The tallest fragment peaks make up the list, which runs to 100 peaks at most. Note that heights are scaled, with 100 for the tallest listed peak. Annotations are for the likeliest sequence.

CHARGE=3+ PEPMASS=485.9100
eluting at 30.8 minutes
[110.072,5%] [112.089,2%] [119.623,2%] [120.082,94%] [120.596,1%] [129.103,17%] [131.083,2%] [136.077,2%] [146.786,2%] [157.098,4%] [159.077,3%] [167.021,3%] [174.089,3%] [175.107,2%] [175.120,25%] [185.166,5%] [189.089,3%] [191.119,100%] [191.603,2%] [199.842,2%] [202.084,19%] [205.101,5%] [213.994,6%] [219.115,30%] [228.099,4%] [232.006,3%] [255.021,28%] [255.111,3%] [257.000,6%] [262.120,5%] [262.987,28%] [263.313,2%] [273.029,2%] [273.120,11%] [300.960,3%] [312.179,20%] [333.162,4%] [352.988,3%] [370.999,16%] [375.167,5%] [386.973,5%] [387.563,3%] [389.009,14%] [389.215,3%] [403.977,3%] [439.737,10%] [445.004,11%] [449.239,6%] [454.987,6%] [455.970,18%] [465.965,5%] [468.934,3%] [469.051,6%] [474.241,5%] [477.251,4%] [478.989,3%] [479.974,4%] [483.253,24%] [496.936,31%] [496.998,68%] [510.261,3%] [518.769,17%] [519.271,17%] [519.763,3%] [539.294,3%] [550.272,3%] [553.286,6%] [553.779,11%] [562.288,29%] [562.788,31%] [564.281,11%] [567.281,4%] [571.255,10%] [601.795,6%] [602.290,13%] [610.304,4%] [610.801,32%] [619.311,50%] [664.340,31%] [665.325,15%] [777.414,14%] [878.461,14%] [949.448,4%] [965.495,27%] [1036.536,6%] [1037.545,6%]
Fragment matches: 175.120 = y1 +R, 312.179 = y2 +H, 449.239 = y3 +H, 664.340 = y5 +TN, 777.414 = y6 +L, 389.215 = y6^2, 878.461 = y7 +T, 439.737 = y7^2, 965.495 = y8 +S, 483.253 = y8^2, 1036.536 = y9 +A, 518.769 = y9^2, 562.288 = y10^2 +S, 619.311 = y11^2 +N, 219.115 = b2 +AF, 333.162 = b3 +N, 474.241 = y8-H2O^2, 510.261 = y9-NH3^2, 553.286 = y10-H2O^2, 553.779 = y10-NH3^2, 610.304 = y11-H2O^2, 610.801 = y11-NH3^2, 191.119 = a2, 131.083 = internal SA-CO, 159.077 = internal SA, 174.089 = internal NS-CO, 189.089 = internal ST, 202.084 = internal NS, 255.111 = internal NSA-H2O, 262.120 = internal FN, 273.120 = internal NSA, 110.072 = imm H, 112.089 = imm R-NH3, 120.082 = imm F, 519.271 = y9^2 13C, 562.788 = y10^2 13C, 1037.545 = y9 13C
Top hit: AFNSASTLTNHHR (prob. 99%)
Chemical formula: C61H94N22O20
Calculated monoisotopic mass: 1454.7015 Da
Matched intensity: 62%
Backbone bonds with an ion: 10 of 12
Measured neutral mass: 1454.708 Da

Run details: Material from Homo sapiens was analysed. Protease used: trypsin. How were the ions fragmented? By HCD.